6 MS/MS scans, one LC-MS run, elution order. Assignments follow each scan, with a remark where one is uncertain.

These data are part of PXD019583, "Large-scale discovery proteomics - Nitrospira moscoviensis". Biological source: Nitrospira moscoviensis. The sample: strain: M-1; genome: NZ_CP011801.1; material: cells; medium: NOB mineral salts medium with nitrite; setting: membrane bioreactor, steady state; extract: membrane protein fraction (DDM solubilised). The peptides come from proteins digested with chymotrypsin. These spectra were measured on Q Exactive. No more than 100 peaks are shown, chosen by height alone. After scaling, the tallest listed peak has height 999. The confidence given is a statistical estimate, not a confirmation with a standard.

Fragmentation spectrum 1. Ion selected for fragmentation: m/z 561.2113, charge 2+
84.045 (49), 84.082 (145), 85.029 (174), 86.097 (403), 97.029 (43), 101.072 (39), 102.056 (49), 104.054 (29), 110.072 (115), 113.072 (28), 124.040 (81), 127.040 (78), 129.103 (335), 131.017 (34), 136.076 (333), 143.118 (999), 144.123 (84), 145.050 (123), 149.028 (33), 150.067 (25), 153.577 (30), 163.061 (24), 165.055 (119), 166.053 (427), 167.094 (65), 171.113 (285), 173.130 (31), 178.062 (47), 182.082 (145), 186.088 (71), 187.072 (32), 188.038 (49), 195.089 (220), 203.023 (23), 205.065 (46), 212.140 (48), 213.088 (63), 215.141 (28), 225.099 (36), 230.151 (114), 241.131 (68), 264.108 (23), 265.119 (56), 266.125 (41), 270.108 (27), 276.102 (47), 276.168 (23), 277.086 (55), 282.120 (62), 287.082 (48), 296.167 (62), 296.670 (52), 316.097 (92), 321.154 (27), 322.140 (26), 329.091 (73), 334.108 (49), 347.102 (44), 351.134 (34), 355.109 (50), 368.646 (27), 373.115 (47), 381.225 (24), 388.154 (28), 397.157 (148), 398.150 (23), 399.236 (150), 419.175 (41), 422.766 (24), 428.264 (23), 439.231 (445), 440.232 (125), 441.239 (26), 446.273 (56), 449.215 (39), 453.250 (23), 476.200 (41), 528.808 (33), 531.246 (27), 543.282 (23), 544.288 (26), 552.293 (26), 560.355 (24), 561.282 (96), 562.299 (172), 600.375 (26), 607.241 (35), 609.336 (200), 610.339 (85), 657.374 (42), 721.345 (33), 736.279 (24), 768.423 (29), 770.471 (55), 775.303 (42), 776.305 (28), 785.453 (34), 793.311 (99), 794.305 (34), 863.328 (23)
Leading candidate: GHSHGMEGM(+15.99)Y [0.98]
Formula: C45H64N14O16S2
Monoisotopic mass: 1120.4066 Da
Precursor error: +1.3 ppm
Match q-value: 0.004
Order taken from the database: G1-H2
Identified fragments: y1 (182.082) | b2 (195.089) | b3 (282.120) | b4 (419.175) | b5 (476.200) | b6 (607.241) | b7 (736.279) | b7++ (368.646) | b8 (793.311) | b8++ (397.157) | y2-CH4SO (265.119) | y3-CH4SO (322.140) | y7-CH4SO (776.305) | b3-H2O (264.108) | b8-H2O (775.303) | b8-H2O++ (388.154) | a2 (167.094) | imm E-H2O (84.045) | imm E (102.056) | imm M (104.054) | imm H (110.072) | imm Y (136.076)

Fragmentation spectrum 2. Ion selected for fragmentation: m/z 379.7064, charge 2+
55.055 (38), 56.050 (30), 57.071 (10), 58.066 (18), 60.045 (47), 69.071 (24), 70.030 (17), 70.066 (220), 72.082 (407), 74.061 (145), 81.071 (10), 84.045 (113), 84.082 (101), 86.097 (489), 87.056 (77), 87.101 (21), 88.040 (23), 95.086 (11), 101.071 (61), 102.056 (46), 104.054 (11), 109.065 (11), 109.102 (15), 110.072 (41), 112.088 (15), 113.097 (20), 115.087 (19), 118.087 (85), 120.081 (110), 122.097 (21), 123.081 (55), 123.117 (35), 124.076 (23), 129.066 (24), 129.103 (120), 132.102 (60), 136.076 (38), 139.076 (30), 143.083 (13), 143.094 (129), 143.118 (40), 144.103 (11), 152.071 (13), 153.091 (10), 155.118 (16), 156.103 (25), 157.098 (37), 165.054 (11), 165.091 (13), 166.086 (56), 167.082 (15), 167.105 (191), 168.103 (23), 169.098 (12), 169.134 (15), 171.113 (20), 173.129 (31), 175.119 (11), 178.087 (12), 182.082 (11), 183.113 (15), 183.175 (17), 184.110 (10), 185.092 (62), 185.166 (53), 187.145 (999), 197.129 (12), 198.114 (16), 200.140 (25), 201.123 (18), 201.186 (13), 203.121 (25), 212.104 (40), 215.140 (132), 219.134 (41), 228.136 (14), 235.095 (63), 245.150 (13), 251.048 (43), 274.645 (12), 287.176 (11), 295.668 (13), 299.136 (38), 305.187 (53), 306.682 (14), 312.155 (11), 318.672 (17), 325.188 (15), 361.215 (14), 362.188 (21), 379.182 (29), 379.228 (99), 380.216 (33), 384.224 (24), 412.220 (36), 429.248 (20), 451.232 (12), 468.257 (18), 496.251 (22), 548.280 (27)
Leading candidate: SPNLQTV [0.40] or other [0.60]
Identified fragments: y1 (118.087) | y2 (219.134) | b2 (185.092) | b3 (299.136) | b4 (412.220) | y2-H2O (201.123) | b2-H2O (167.082) | a1 (60.045) | a2 (157.098) | a4 (384.224) | internal PNL (325.188) | imm P (70.066) | imm V (72.082) | imm T (74.061) | imm Q-NH3 (84.045) | imm L/I (86.097) | imm N (87.056) | imm Q (101.071) | imm L/I isotope (87.101)

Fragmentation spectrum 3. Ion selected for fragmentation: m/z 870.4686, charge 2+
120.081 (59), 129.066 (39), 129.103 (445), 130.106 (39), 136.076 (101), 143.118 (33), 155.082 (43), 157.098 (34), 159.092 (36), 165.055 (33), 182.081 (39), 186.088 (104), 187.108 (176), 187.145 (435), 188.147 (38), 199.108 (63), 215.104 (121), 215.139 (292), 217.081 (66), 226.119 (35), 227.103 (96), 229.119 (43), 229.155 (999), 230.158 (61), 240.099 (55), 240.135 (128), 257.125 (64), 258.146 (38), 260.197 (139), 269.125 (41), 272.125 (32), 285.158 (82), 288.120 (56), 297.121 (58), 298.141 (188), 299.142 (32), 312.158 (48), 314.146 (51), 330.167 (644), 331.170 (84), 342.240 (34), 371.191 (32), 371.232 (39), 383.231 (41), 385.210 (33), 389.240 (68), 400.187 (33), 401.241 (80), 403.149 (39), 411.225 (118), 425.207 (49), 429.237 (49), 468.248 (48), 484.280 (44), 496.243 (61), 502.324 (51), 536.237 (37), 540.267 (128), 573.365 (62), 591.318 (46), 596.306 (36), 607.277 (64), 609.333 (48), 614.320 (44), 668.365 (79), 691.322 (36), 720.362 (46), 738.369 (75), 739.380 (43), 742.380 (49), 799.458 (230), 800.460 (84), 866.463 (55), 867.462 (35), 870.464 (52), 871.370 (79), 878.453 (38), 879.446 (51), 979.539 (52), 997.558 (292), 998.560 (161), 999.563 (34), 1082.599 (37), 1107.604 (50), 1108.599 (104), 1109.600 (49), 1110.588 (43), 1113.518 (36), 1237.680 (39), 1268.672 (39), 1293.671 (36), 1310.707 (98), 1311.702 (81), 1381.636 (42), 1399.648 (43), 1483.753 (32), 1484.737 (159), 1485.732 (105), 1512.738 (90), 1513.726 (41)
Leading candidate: TLDVGQQPTPEALEKL at M+1 [0.99]
Formula: C76H127N19O27
Monoisotopic mass: 1737.9149 Da
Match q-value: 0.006
Order taken from the database: T1-L2, G5-Q6, P8-T9, P10-E11, K15-L16
Identified fragments: y2 (260.197) | y3 (389.240) | y4 (502.324) | y5 (573.365) | y7 (799.458) | y9 (997.558) | y12 (1310.707) | b2 (215.139) | b3 (330.167) | b4 (429.237) | b6 (614.320) | b7 (742.380) | y3-H2O (371.232) | y9-H2O (979.539) | y10-H2O (1107.604) | y10-NH3 (1108.599) | y12-NH3 (1293.671) | b3-H2O (312.158) | b4-H2O (411.225) | b5-H2O (468.248) | b6-H2O (596.306) | a2 (187.145) | a4 (401.241) | internal DVG (272.125) | internal VGQ (285.158) | internal PEA (298.141) | internal GQQ (314.146) | internal LDVG (385.210) | internal DVGQ (400.187) | internal PTPE (425.207) | internal PTPEA (496.243) | internal PEALE (540.267) | internal PEALEK (668.365) | a2 isotope (188.147) | internal PEA isotope (299.142) | b3 isotope (331.170) | y7 isotope (800.460) | y9 isotope (998.560) | y9 2nd isotope (999.563) | y10-NH3 isotope (1109.600) | y12 isotope (1311.702)

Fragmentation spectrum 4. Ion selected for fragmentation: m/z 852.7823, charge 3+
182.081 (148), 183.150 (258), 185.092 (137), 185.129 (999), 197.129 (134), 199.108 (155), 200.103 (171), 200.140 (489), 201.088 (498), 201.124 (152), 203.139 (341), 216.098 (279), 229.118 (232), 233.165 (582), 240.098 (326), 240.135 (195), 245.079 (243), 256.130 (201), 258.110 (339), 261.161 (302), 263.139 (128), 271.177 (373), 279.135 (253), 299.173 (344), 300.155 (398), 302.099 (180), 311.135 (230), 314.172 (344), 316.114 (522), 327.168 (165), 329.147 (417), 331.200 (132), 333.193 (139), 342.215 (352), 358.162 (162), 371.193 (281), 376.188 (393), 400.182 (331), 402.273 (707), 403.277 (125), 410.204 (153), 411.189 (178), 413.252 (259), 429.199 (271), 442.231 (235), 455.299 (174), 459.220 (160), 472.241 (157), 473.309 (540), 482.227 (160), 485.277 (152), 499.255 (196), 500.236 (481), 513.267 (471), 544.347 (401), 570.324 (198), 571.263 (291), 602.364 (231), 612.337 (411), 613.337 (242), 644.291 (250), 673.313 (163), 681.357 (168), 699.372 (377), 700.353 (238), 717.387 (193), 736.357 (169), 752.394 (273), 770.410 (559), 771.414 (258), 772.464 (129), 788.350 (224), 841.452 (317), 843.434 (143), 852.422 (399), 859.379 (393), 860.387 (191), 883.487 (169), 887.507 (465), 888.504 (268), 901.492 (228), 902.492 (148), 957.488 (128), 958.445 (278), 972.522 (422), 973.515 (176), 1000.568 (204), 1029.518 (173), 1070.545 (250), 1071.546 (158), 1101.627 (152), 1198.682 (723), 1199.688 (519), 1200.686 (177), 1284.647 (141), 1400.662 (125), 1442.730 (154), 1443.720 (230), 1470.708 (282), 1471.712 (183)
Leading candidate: LAEQAVSQKDVDDAIAEDLAAKAAL at M+1 [0.99]
Formula: C109H183N29O41
Monoisotopic mass: 2554.3126 Da
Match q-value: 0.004
Order taken from the database: L1-A2, Q8-D10, V11-D12, D13-A14, I15-E17, D18-L19, K22-A23, A24-L25
Identified fragments: y2 (203.139) | y4 (402.273) | y5 (473.309) | y6 (544.347) | y8 (772.464) | b2 (185.129) | b3 (314.172) | b4 (442.231) | b5 (513.267) | b6 (612.337) | b7 (699.372) | b10 (1070.545) | b12 (1284.647) | b14 (1470.708) | y9-H2O (883.487) | y12-NH3++ (570.324) | b7-H2O (681.357) | a5 (485.277) | internal AAK (271.177) | internal QAV (299.173) | internal DAI (300.155) | internal DDA (302.099) | internal AEQ-H2O (311.135) | internal AED (316.114) | internal AEQ (329.147) | internal AAKA (342.215) | internal EDL (358.162) | internal DAIA (371.193) | internal AEQA (400.182) | internal IAED (429.199) | internal SQKD (459.220) | y4 isotope (403.277) | b6 isotope (613.337) | b10 isotope (1071.546) | b14 isotope (1471.712)

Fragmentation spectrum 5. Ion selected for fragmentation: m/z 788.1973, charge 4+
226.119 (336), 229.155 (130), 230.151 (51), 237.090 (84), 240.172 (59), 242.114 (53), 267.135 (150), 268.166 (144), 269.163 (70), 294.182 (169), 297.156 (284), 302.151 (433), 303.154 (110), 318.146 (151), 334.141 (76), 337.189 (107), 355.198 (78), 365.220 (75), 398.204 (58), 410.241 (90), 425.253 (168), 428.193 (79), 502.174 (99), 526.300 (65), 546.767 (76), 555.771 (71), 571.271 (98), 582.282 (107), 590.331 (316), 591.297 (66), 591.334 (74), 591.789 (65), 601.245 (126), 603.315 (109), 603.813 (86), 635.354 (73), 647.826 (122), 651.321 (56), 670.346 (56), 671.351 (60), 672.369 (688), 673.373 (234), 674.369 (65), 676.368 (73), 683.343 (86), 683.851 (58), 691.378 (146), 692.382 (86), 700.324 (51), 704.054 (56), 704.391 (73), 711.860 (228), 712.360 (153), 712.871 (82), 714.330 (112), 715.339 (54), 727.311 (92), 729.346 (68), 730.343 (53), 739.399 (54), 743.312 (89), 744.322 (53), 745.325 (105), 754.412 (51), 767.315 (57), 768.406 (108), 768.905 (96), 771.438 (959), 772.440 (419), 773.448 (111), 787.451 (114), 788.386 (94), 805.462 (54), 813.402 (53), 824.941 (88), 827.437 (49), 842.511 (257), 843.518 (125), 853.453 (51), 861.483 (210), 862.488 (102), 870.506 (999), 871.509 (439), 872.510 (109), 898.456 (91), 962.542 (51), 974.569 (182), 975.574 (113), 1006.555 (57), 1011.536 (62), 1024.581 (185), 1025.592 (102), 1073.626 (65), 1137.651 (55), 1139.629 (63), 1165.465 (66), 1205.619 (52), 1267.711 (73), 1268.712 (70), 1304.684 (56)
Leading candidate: TLSRVDVVPGLSTDVIDLGHVIGITPQAKF at M+2 [0.99]
Formula: C142H235N37O43
Monoisotopic mass: 3146.7339 Da
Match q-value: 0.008
Order taken from the database: T1-D6, P9-G10, L11-S12, T13-L18, G19-H20, G23-I24, P26-Q27, K29-F30
Identified fragments: y2 (294.182) | y3 (365.220) | y5 (590.331) | y6 (691.378) | y8 (861.483) | y9 (974.569) | y10 (1073.626) | y12 (1267.711) | y18++ (962.542) | y22++ (1139.629) | b6 (672.369) | b7 (771.438) | b8 (870.506) | b10 (1024.581) | y6-H2O++ (337.189) | b7-NH3 (754.412) | a8 (842.511) | internal PQ (226.119) | internal PGL (268.166) | internal PQA (297.156) | internal PGLS (355.198) | internal TPQA (398.204) | internal PQAK (425.253) | internal PGLSTD (571.271) | y5 isotope (591.334) | b6 isotope (673.373) | y6 isotope (692.382) | b7 isotope (772.440) | b7 2nd isotope (773.448) | a8 isotope (843.518) | y8 isotope (862.488) | b8 isotope (871.509) | b8 2nd isotope (872.510) | y9 isotope (975.574) | b10 isotope (1025.592) | y12 isotope (1268.712)

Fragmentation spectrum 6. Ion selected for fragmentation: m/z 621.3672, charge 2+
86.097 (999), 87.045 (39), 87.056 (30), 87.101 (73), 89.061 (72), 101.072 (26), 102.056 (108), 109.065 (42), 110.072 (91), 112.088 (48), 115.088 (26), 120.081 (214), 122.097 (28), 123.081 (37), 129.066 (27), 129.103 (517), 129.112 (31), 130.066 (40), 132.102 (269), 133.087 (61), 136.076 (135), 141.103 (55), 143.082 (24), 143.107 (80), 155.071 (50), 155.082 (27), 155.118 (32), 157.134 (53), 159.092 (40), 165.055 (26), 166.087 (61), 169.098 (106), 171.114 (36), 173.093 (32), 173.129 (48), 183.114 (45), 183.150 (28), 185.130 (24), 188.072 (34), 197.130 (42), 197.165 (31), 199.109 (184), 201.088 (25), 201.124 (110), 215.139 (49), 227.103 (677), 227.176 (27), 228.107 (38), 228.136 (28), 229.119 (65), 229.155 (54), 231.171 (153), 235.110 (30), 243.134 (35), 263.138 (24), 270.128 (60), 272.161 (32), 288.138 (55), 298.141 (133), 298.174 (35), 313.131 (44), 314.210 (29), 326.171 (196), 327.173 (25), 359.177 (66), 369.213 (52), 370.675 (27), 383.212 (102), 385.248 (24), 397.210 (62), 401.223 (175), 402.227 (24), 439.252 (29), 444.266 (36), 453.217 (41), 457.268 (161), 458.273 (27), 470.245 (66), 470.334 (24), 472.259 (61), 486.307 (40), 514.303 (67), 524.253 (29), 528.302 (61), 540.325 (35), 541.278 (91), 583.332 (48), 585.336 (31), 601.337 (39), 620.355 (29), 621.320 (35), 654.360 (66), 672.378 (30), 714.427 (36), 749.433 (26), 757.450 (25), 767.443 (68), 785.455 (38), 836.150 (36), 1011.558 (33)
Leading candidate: (+27.99)-MKIISLAPEVL [0.55] or MK(+27.99)IISLAPEVL [0.35]
Same sequence; the site is what is uncertain.
Identified fragments, assuming the first: y1 (132.102) | y2 (231.171) | y4 (457.268) | y5 (528.302) | b2 (288.138) | b3 (401.223) | b4 (514.303) | b5 (601.337) | b6 (714.427) | b7 (785.455) | b9 (1011.558) | y4-H2O (439.252) | b2-H2O (270.128) | b3-H2O (383.212) | b5-H2O (583.332) | b7-H2O (767.443) | internal SLA (272.161) | internal APE (298.141) | internal IIS (314.210) | internal PEV (326.171) | internal SLAP (369.213) | internal ISLA (385.248) | internal APEV (397.210) | imm L/I (86.097) | imm E (102.056) | imm L/I isotope (87.101) | internal PEV isotope (327.173) | b3 isotope (402.227) | y4 isotope (458.273)